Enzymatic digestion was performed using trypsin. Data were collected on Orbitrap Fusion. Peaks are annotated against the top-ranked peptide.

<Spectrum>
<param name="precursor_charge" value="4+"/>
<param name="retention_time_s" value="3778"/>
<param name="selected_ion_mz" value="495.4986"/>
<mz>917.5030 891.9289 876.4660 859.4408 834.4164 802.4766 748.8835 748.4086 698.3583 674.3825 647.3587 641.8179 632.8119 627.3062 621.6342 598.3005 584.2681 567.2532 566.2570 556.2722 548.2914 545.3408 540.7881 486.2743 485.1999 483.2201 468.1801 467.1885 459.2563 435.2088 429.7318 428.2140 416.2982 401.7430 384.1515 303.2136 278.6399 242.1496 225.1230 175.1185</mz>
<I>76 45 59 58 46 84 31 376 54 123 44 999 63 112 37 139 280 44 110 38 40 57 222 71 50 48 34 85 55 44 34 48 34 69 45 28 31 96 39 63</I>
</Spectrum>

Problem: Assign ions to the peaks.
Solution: 175.1185 [y1] | 303.2136 [y2] | 416.2982 [y3] | 545.3408 [y4] | 674.3825 [y5] | 802.4766 [y6] | 401.7430 [y6++] | 917.5030 [y7] | 459.2563 [y7++] | 540.7881 [y8++] | 598.3005 [y9++] | 641.8179 [y10++] | 428.2140 [y10+++] | 698.3583 [y11++] | 748.8835 [y12++] | 834.4164 [y14++] | 891.9289 [y15++] | 627.3062 [y16+++] | 483.2201 [b5] | 584.2681 [b6] | 632.8119 [y10-H2O++] | 566.2570 [b6-H2O] | 556.2722 [a6] | 384.1515 [int. PDGN] | 485.1999 [int. PDGNT]

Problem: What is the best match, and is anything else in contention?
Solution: VPDGNTISDYDKEEIKR
Posterior probability: 99%